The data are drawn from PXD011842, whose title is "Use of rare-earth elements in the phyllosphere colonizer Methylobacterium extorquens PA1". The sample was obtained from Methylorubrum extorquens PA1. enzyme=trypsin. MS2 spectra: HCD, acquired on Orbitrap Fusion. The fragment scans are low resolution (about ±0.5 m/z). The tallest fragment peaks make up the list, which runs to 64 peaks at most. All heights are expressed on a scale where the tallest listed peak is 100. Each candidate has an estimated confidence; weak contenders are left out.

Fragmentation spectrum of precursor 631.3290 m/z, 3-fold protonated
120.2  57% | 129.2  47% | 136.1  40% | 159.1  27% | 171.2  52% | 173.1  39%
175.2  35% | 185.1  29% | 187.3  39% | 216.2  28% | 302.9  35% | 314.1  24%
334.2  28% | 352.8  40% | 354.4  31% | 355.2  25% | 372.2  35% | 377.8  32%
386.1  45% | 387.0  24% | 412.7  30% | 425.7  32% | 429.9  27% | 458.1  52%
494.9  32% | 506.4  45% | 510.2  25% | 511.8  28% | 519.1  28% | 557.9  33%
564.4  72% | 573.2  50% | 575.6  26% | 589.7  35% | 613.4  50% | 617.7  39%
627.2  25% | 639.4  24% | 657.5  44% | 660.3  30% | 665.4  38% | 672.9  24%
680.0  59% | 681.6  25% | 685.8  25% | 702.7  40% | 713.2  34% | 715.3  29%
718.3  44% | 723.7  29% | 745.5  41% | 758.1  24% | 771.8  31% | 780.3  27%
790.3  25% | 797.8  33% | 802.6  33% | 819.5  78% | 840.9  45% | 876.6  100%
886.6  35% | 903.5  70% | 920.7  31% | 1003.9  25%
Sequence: FWNDPVSGIGPSAYLIR, probability 0.99
Elemental formula: C89H130N22O24
Precursor error: +1.2 ppm
Cleavages seen: 7 of 16
Neutral mass: 1890.965 Da
Labelled peaks: 120.2: immonium F | 136.1: immonium Y | 159.1: immonium W | 175.2: y1 | 334.2: b2 | 429.9: y8-H2O++ | 564.4: y4 | 660.3: b5 | 780.3: y15++ | 819.5: y7 | 876.6: y8 | 903.5: b8